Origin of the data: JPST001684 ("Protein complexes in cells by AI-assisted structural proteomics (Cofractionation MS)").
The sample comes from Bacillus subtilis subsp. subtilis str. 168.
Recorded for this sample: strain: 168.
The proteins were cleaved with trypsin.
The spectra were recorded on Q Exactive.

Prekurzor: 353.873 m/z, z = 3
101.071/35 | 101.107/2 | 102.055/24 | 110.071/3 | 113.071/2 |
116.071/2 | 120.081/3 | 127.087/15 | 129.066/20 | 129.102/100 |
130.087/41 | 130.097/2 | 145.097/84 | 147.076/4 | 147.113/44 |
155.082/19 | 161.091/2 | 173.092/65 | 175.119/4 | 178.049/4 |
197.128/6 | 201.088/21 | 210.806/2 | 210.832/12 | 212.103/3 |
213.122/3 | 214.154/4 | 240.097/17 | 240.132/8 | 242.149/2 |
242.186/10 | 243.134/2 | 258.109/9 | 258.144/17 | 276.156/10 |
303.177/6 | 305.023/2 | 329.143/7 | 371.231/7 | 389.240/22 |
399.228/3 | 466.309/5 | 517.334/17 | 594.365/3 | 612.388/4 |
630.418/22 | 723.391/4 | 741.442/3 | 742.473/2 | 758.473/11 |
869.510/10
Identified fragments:
147.113	y1
276.156	y2
389.240	y3
517.334	y4
630.418	y5
758.473	y6
173.092	b2
129.102	y1-H2O
130.087	y1-NH3
258.144	y2-H2O
371.231	y3-H2O
869.510	y7-H2O
155.082	b2-H2O
145.097	a2
201.088	int AE
214.154	int QI-CO
240.097	int EQ-H2O
242.149	int QI
242.186	int IK
243.134	int LE
258.109	int EQ
329.143	int AEQ
101.071	Q immonium
101.107	K immonium
102.055	E immonium
Hits:
  TAEQIKLEK: 0.99
Calculated monoisotopic mass: 1058.5972 Da | Taxon: Bacillus subtilis | Precursor neutral mass: 1058.597 Da